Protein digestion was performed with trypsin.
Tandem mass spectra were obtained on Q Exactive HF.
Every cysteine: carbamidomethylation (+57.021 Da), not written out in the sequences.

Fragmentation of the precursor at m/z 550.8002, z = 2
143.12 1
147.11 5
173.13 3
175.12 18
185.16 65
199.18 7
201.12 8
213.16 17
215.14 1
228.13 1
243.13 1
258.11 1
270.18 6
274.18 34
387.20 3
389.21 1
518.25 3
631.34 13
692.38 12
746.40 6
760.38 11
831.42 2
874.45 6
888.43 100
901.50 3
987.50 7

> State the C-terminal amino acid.
Arginine, R.

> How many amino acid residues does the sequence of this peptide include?
10 residues in total.

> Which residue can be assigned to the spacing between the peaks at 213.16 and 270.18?
The distance between the peaks is 57.02, which fits the residue mass of glycine (G), 57.02.

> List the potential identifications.
1. LVGAELEDVR: almost certain

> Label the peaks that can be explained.
888.43 -> y8; 185.16 -> a2; 274.18 -> y2; 175.12 -> y1; 213.16 -> b2; 631.34 -> y5; 760.38 -> y6; 987.50 -> y9; 270.18 -> b3; 518.25 -> y4; 831.42 -> y7; 243.13 -> internal EL; 228.13 -> internal VGA; 215.14 -> internal EL-CO; 389.21 -> y3; 258.11 -> internal GAE

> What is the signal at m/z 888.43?
For m/z 888.43, the assignment is y8: the last 8 residues (GAELEDVR), charge 1+.

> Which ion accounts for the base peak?
The m/z 888.43 peak is y8, meaning the last 8 residues (GAELEDVR), charge 1+.

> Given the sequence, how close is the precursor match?
The calculated m/z is 550.8009, so the error is -1.4 ppm.